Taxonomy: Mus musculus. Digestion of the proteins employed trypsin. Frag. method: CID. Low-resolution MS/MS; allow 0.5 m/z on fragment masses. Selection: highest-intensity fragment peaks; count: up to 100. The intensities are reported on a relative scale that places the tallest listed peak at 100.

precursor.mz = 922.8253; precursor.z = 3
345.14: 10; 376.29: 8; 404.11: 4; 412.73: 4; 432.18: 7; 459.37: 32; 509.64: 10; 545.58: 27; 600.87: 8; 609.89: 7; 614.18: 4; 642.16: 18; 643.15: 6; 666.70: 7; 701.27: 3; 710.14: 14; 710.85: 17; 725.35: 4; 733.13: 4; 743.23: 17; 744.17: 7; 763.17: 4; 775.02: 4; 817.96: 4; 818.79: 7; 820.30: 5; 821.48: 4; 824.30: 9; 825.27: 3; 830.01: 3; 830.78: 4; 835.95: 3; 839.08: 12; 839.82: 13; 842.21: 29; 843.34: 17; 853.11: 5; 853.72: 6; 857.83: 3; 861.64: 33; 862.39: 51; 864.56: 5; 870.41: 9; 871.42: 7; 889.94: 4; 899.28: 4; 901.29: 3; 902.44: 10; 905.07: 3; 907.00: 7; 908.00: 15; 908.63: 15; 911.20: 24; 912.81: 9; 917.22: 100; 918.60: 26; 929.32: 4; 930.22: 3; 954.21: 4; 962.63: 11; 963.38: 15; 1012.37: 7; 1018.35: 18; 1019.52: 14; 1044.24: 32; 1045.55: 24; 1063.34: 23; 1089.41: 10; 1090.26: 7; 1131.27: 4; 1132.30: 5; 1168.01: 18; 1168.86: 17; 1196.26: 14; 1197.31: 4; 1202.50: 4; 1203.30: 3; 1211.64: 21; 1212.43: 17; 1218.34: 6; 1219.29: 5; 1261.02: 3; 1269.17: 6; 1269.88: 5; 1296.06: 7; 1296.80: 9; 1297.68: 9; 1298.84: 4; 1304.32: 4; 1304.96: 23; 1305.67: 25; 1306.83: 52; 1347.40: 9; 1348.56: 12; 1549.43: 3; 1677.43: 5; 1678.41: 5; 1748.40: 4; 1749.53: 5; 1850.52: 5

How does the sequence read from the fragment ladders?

Precursor m/z 922.8253, charge 3+, neutral mass 2765.454 Da.

y-ion series, C-terminus onward, starting at 19.018 (water plus a proton):
y? 820.30: +801.28 = an unassigned stretch
y? 917.22: +96.92 = P
y? 1018.35: +101.13 = T
y? 1089.41: +71.06 = A
From the final y ion to the full peptide (MH+): 1677.05 = an unassigned stretch

b ions in order from the N-terminus, measured from a proton (1.007):
b1 345.14: +344.13 = D with the terminal +229.16
b2 432.18: +87.04 = S
b4 642.16: +209.98 = a gap that fits L/I + P (order open)
b5 743.23: +101.07 = T
b6 842.21: +98.98 = V
b7 929.32: +87.11 = S
b8 1044.24: +114.92 = D
b9 1131.27: +87.03 = S
b10 1218.34: +87.07 = S
b11 1347.40: +129.06 = E
b? 1677.43: +330.03 = an unassigned stretch
b? 1748.40: +70.97 = A

Putting the steps together: [+229.1629]-DS[209.98 Da]TVSDSSE[330.03 Da]ATP[801.28 Da]. This is not a full sequence.

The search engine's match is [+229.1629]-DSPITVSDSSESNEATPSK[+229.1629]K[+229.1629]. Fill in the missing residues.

Gap 209.98 -> PI (210.137)
Gap 330.03 -> SNE (330.118)
Gap 801.28 -> SK[+229.1629]K[+229.1629] (801.548)
The whole peptide comes to 2765.454 Da, against 2765.454 measured.

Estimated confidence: confident, 99%
Peak identities: 820.30 = y3; 917.22 = y4; 459.37 = y4++; 1018.35 = y5; 509.64 = y5++; 1089.41 = y6; 666.70 = y8++; 710.14 = y9++; 862.39 = y12++; 963.38 = y14++; 1012.37 = y15++; 1063.34 = y16++; 1168.01 = y18++; 1211.64 = y19++; 345.14 = b1; 432.18 = b2; 642.16 = b4; 743.23 = b5; 842.21 = b6; 929.32 = b7; 1044.24 = b8; 1131.27 = b9; 1218.34 = b10; 1347.40 = b11; 1677.43 = b14; 839.82 = b14++; 1748.40 = b15; 1196.26 = b19++; 899.28 = y4-H2O; 824.30 = b6-H2O; 911.20 = b7-H2O; 404.11 = a2; 643.15 = b4 M+1; 744.17 = b5 M+1; 825.27 = b6-H2O M+1; 843.34 = b6 M+1; 930.22 = b7 M+1; 1019.52 = y5 M+1; 1090.26 = y6 M+1; 1219.29 = b10 M+1; 1678.41 = b14 M+1; 1749.53 = b15 M+1